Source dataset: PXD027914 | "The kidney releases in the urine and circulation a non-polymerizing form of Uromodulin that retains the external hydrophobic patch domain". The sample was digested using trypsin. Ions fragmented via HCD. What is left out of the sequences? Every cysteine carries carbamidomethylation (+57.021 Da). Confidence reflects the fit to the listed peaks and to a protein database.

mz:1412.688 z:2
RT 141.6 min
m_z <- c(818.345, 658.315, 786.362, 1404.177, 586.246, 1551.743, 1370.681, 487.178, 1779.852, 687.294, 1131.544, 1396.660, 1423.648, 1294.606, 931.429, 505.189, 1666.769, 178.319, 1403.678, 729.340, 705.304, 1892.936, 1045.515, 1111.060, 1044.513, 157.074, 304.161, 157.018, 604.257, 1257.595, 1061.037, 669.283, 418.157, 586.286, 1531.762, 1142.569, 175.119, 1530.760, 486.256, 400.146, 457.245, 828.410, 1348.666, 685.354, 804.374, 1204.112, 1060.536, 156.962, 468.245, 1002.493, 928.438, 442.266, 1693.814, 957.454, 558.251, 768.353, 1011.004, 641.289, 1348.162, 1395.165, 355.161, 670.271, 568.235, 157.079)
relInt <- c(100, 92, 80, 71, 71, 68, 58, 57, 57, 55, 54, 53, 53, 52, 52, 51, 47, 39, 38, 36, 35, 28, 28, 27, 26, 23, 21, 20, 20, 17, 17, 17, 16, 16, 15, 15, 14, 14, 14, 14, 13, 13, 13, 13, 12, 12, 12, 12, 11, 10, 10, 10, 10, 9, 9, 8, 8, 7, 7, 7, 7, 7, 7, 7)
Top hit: [Acetyl]-SSSNSVTVQILDKEYSIICPQEER (confident, 99%)
Mods: acetylation on the N-terminus
Chemical formula: C119H194N32O45S
Intensity explained: 77%
Observed mass: 2823.361 Da
Ion assignments: 175.119 = y1, 304.161 = y2, 355.161 = int PQE, 400.146 = b4-H2O, 418.157 = b4, 442.266 = int TVQI, 486.256 = int LDKE, 487.178 = b5-H2O, 505.189 = b5, 586.246 = b6-H2O, 604.257 = b6, 641.289 = y5-NH3, 658.315 = y5, 687.294 = b7-H2O, 705.304 = b7, 786.362 = b8-H2O, 804.374 = b8, 818.345 = y6, 931.429 = y7, 1002.493 = y16-NH3++, 1011.004 = y16++, 1044.513 = y8, 1045.515 = b10, 1060.536 = y17++, 1061.037 = y17++ M+1, 1111.060 = y18++, 1131.544 = y9, 1204.112 = y20++, 1294.606 = y10, 1348.162 = y23++, 1348.666 = y23++ M+1, 1403.678 = p-H2O++, 1404.177 = p-NH3++, 1423.648 = y11, 1530.760 = b14, 1531.762 = b14 M+1, 1551.743 = y12, 1666.769 = y13, 1693.814 = b15, 1779.852 = y14, 1892.936 = y15